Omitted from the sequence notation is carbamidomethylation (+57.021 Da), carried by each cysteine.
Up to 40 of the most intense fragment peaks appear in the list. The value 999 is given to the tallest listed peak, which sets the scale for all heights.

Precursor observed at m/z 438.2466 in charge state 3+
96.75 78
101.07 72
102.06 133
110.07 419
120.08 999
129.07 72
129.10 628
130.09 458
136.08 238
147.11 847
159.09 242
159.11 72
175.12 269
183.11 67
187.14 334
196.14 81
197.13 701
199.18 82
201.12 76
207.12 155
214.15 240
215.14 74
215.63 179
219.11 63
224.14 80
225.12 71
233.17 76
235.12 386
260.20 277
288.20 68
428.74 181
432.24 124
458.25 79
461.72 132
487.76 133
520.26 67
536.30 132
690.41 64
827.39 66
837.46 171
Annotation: y1 +K at 147.11, y2 +I at 260.20, y3++ +I at 187.14, y6 +TSE at 690.41, y7 +F at 837.46, y8++ +H at 487.76, y9++ +P at 536.30, y1-H2O at 129.10, y1-NH3 at 130.09, b2-H2O at 224.14, b2-NH3 at 225.12, b4-H2O at 458.25, b8-H2O++ at 461.72, a1 at 101.07, a2 at 214.15, precursor-H2O+++ at 432.24, internal PH-CO at 207.12, internal PH at 235.12, immonium E at 102.06, immonium H at 110.07, immonium F at 120.08
Peptide candidates:
* QLPHFTSEIIK	99%
Modified residues: none
Chemical formula: C61H97N15O17
Precursor mass error: -0.5 ppm
Intensity explained: 68%
Measured neutral mass: 1311.718 Da

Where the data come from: The sample was sourced from Trichoplax sp. H2. Sample details: material: whole animals. The peptides result from digestion with trypsin. MS/MS on Q Exactive, fragmentation by HCD.